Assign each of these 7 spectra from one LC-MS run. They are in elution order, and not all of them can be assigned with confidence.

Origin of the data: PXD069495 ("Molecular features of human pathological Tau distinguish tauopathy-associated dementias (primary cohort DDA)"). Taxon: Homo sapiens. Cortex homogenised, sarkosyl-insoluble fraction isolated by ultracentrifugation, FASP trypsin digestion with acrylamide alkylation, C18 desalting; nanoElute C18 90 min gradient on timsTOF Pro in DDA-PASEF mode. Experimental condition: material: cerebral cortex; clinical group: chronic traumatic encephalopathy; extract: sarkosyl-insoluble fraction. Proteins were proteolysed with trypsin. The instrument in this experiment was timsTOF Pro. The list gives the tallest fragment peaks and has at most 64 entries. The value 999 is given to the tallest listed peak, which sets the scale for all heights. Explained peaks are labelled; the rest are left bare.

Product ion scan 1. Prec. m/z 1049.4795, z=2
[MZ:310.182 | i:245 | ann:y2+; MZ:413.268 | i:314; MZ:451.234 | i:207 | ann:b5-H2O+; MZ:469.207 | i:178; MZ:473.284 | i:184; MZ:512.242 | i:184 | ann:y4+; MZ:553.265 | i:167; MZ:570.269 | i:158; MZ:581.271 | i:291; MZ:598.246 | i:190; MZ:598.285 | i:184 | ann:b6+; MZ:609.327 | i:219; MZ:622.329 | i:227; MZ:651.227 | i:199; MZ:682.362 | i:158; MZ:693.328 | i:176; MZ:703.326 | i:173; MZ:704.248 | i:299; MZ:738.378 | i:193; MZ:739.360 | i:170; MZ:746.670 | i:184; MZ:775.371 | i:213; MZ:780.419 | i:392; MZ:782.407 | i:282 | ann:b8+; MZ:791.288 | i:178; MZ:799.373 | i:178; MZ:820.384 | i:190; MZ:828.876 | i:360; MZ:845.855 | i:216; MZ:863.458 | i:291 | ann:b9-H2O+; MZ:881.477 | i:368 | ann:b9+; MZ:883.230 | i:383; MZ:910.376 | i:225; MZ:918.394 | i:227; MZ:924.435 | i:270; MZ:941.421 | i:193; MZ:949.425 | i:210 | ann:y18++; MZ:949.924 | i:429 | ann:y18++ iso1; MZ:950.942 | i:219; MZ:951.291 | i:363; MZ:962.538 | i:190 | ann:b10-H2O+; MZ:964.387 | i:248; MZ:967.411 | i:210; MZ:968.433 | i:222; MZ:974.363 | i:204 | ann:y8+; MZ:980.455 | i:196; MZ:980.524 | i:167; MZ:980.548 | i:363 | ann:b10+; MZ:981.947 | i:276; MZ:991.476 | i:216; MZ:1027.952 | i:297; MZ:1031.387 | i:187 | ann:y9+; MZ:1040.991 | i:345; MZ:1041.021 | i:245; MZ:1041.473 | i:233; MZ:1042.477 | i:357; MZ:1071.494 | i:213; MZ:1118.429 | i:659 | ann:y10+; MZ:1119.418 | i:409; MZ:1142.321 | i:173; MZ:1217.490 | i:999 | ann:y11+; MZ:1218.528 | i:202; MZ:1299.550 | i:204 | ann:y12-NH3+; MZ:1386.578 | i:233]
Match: TVGPNEALVVSGGC[Propionamide]C[Propionamide]GSDYK (prob. 0.90)
Chemical formula: C87H140N24O32S2
Bonds covered: 9 of 19
Precursor neutral mass: 2096.944 Da

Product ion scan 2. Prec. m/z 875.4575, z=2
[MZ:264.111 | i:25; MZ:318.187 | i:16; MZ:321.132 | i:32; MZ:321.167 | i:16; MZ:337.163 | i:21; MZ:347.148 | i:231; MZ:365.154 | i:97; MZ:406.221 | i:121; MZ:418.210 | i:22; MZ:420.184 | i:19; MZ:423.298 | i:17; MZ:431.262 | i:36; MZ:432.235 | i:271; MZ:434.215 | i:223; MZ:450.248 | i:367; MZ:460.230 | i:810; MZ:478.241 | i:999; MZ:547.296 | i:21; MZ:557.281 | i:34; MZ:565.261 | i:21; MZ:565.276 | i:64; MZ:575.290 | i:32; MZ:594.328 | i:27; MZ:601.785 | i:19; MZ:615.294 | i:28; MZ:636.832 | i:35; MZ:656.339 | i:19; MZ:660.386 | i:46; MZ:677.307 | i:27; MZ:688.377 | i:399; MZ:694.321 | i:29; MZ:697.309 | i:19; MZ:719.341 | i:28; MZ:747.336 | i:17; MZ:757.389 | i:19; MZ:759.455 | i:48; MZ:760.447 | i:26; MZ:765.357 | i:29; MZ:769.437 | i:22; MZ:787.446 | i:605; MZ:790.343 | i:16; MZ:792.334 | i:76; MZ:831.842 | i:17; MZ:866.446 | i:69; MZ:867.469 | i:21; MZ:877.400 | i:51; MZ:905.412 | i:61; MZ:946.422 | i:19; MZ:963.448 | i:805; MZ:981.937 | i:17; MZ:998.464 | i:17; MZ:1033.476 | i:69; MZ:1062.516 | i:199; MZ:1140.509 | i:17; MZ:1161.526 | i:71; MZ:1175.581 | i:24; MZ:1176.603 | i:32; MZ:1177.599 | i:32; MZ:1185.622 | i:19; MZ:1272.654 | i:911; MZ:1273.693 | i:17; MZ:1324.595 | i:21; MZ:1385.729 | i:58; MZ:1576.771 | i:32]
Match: unassigned
Precursor neutral mass: 1748.900 Da

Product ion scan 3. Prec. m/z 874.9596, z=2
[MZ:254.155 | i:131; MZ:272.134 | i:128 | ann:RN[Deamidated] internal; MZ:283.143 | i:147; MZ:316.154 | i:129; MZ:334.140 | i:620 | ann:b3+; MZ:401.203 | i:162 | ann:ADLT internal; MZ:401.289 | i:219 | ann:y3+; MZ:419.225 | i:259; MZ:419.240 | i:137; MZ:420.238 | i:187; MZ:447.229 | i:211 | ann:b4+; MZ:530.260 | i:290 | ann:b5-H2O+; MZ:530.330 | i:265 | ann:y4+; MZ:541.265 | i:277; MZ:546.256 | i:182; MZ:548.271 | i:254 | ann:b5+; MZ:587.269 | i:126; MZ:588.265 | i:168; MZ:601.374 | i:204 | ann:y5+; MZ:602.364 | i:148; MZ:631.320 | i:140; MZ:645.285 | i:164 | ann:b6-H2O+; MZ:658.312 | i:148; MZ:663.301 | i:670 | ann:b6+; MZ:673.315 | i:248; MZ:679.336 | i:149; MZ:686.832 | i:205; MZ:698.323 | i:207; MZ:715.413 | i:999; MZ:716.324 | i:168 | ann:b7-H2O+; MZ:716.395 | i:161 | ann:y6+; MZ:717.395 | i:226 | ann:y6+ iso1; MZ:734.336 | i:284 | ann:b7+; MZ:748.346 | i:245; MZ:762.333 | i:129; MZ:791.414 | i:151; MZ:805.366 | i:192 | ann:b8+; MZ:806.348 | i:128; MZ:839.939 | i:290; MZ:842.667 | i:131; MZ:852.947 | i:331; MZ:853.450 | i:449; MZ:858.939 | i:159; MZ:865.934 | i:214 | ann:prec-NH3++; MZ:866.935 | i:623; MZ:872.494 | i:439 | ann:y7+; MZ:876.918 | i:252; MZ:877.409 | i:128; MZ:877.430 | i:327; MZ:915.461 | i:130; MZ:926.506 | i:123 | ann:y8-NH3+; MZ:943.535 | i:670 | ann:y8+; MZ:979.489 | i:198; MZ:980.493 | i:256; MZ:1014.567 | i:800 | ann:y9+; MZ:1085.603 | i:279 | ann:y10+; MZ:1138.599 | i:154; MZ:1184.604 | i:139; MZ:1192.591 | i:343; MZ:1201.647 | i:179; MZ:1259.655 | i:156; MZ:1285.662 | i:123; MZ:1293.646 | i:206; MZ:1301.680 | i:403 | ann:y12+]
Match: FADLTDAAARN[Deamidated]AELLR with an M+1 precursor (prob. 0.90)
Chemical formula: C75H122N22O26
Bonds covered: 11 of 15
Precursor neutral mass: 1747.905 Da (M+1 peak)

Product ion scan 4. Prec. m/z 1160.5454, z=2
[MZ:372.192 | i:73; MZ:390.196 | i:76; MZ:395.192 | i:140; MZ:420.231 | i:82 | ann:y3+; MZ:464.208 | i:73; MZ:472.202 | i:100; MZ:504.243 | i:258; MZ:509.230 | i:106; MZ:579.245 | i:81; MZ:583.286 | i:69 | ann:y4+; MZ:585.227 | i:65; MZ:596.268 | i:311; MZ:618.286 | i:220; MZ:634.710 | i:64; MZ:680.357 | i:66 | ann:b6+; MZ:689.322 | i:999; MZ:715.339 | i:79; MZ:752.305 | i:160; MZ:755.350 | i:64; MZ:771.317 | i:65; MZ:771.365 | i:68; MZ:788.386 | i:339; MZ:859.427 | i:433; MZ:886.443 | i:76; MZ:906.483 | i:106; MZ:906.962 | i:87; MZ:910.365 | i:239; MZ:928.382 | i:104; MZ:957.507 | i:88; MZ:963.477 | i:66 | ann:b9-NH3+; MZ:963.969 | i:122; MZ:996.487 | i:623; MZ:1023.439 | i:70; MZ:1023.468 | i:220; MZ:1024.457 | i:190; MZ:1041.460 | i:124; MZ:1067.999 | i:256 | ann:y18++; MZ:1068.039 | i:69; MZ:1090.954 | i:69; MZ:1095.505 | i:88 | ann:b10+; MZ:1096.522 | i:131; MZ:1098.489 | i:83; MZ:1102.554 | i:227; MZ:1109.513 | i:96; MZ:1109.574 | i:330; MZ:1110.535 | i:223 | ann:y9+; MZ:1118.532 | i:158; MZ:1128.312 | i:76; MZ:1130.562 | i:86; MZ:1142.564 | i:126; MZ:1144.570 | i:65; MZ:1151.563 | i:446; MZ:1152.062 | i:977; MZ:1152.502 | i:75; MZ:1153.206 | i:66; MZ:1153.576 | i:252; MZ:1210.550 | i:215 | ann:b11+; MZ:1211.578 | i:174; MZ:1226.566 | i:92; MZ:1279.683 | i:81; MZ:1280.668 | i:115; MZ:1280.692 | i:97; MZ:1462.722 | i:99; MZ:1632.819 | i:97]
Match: NAPIFHVNSDDPEAVMYVC[Propionamide]K (prob. 0.70)
Precursor neutral mass: 2319.076 Da

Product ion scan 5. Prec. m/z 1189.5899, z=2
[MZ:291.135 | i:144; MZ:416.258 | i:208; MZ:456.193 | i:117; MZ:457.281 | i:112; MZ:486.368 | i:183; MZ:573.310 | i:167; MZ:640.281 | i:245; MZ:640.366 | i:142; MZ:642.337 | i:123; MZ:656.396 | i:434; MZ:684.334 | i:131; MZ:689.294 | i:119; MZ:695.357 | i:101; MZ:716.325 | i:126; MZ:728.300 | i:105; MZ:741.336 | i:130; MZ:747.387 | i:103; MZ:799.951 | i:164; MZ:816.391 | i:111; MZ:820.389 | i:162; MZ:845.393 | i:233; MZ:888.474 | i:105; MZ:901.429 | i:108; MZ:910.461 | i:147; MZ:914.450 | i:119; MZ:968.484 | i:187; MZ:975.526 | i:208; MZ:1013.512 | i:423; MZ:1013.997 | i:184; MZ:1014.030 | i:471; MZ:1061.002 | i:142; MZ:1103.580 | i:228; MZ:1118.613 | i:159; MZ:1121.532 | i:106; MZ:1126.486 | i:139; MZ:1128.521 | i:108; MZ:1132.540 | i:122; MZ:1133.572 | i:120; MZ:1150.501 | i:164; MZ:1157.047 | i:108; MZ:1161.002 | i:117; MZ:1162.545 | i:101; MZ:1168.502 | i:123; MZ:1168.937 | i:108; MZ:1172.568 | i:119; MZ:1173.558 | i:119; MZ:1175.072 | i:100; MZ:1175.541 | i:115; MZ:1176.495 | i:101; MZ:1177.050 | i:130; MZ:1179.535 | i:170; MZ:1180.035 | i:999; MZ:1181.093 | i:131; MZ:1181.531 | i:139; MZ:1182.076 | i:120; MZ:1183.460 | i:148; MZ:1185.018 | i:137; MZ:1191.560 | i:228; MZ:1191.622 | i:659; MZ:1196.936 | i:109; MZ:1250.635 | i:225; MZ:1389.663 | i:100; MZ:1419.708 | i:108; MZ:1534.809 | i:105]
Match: no reliable match
Precursor neutral mass: 2377.165 Da

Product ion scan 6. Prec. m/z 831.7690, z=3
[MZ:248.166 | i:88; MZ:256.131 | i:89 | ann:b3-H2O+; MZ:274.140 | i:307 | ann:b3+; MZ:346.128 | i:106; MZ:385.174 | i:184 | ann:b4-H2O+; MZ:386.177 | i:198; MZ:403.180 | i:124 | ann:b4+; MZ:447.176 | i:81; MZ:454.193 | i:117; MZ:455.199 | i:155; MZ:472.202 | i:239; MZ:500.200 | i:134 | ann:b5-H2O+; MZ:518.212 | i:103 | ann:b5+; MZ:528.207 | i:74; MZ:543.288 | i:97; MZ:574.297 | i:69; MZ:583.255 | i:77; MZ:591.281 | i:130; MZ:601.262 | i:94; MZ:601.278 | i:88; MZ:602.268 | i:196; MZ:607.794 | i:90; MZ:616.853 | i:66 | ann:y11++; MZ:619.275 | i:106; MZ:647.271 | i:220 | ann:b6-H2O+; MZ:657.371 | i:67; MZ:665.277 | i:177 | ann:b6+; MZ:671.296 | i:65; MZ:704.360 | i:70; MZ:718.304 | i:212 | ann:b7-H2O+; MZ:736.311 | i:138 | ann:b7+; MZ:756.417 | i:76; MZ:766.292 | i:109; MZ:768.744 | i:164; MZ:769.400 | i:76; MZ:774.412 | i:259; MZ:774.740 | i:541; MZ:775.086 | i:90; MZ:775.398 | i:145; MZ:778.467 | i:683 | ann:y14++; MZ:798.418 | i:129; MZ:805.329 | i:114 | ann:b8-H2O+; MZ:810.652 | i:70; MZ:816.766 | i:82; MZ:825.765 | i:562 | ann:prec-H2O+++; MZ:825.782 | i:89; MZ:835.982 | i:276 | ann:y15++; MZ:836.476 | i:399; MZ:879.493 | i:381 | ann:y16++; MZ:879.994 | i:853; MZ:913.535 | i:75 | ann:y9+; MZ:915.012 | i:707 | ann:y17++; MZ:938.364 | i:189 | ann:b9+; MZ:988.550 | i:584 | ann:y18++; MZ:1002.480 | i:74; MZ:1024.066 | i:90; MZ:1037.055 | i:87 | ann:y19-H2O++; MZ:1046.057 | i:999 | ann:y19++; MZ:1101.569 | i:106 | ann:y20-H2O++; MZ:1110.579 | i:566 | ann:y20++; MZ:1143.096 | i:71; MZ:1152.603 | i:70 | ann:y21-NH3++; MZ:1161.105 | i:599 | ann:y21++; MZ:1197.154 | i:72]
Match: TATES[Formyl]FASDPILYRPVAVALDTK (prob. 0.40)
Precursor neutral mass: 2492.285 Da

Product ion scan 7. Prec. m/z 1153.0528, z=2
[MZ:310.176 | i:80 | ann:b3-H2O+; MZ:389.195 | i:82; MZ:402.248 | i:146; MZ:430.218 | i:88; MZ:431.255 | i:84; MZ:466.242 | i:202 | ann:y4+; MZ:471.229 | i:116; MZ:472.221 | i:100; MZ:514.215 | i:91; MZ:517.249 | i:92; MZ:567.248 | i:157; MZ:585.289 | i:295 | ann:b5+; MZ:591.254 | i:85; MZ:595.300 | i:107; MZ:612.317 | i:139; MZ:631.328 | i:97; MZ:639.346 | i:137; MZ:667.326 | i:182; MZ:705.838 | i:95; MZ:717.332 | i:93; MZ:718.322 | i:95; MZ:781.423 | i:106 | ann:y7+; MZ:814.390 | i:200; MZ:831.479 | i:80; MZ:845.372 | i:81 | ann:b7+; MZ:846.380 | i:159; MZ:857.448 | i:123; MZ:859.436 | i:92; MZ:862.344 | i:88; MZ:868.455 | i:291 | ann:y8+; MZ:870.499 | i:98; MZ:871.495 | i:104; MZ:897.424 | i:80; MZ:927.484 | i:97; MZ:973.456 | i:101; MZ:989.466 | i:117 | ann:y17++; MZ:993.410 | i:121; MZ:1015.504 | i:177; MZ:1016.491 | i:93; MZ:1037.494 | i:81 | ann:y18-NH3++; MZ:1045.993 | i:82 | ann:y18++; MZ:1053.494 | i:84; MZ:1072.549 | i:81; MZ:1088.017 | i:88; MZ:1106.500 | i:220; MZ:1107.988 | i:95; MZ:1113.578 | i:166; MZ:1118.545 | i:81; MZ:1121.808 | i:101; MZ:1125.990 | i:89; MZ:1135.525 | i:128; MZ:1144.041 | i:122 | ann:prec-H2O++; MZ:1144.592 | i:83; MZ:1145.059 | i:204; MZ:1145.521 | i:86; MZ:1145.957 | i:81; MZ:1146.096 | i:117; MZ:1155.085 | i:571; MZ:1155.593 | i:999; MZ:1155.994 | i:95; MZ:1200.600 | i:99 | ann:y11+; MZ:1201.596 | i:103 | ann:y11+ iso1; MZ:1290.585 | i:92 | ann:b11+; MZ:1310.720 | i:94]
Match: DVLQEMEM[Oxidation]LNAFSTTIHVPN (prob. 0.85)
Chemical formula: C99H157N25O34S2
Bonds covered: 9 of 19
Precursor neutral mass: 2304.091 Da